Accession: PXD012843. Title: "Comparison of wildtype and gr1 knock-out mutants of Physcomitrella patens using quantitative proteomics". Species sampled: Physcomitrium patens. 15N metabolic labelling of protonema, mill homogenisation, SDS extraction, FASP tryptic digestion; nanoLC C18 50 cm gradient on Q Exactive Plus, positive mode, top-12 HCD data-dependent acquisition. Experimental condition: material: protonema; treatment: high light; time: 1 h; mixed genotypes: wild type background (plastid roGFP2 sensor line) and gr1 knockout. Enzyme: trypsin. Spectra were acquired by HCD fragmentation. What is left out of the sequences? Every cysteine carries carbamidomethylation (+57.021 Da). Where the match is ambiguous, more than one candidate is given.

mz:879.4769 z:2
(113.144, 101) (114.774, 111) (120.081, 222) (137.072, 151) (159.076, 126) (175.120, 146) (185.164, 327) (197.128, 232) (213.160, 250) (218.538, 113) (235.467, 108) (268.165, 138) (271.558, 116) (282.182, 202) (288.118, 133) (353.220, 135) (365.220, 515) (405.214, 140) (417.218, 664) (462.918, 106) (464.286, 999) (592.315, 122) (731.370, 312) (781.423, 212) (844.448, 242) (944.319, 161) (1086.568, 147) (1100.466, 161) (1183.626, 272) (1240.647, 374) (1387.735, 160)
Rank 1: VISAFGPEIIGQNVEGK
Probability: 90%
Alternatives: none
Share of listed intensity explained: 38%; Bonds covered: 7 of 16; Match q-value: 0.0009; Protein match: PsbP C-terminal domain-containing protein (LOC112281726, A0A2K1L9J6); Protein's organism: Physcomitrium patens; Observed mass: 1756.939 Da; Order taken from the database: V1-I2, S3-A4, E8-I9, G11-K17
Annotated peaks:
* 731.37 = y7
* 844.45 = y8
* 1086.57 = y10
* 1183.63 = y11
* 592.32 = y11²⁺
* 1240.65 = y12
* 1387.74 = y13
* 213.16 = b2
* 282.18 = b3-H2O
* 353.22 = b4-H2O
* 185.16 = a2
* 120.08 = imm. F